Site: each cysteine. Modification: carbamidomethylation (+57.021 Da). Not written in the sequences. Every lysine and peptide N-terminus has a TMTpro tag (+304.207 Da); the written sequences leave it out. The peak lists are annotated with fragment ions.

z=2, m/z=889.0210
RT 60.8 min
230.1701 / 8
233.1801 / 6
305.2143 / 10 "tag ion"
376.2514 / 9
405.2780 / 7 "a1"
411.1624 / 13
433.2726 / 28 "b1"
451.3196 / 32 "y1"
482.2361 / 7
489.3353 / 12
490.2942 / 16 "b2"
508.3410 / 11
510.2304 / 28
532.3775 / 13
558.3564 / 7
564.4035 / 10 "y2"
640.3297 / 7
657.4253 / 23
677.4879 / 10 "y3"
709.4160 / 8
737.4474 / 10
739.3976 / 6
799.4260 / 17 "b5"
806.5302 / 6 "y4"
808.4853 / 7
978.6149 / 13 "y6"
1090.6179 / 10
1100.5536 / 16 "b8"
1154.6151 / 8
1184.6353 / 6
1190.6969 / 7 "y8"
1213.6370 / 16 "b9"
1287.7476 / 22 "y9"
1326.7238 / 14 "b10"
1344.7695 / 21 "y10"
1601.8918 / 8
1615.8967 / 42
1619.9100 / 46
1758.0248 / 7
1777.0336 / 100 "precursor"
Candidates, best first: {"QGPPDTAELIK": "confident"}
Molecular formula: C67[13C]14H135N15[15N]4O24
Monoisotopic mass: 1776.0278 Da
Precursor error: -0.2 ppm
Intensity explained: 53%
Bond coverage: 8 of 10
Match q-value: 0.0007
Observed mass: 1776.027 Da
Residues the ladder does not order: P4-D5, T6-A7

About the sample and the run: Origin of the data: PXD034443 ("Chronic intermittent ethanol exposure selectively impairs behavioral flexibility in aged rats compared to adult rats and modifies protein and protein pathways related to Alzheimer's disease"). Origin (species): Rattus norvegicus. Experimental condition: material: hippocampus; time: aged (70 weeks old at start); tmt mix: ethanol gavage and water gavage rats; fraction: 21. The peptides come from proteins digested with trypsin. The mass spectrometer was Q Exactive HF.